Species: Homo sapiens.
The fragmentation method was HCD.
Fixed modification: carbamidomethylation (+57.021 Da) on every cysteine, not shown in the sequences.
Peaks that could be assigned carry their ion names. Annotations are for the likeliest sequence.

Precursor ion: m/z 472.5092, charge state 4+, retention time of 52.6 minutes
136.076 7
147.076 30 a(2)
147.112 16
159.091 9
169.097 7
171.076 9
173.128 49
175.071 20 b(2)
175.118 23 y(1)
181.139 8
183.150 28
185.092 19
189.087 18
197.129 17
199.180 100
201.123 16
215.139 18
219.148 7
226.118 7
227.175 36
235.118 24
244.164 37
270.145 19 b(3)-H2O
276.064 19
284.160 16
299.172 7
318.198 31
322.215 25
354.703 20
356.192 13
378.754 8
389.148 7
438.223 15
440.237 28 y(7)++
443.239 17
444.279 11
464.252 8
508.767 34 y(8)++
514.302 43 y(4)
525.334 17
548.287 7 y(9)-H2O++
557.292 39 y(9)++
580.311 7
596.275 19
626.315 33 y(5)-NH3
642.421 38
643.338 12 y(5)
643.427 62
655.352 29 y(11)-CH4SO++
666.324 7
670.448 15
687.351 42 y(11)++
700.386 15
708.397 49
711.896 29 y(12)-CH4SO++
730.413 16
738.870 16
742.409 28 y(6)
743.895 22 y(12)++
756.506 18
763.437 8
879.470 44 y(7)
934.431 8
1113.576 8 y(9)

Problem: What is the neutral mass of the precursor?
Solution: It is 1886.008 Da, since (m/z − 1.00728) × 4 gives that value.

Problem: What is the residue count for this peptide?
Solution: 16 residues long.

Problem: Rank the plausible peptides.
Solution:
1) SSLIILM(+15.99)PHHVEPLER (99%)

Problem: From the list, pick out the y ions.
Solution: y1, y4, y5, y6, y7, y8, y9, y11 and y12.

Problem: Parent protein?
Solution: Serpin H1 (SERPINH1, P50454), residues 265 to 280.

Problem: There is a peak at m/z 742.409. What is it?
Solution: Assignment for m/z 742.409: y(6), i.e. the last 6 residues (VEPLER), charge 1+.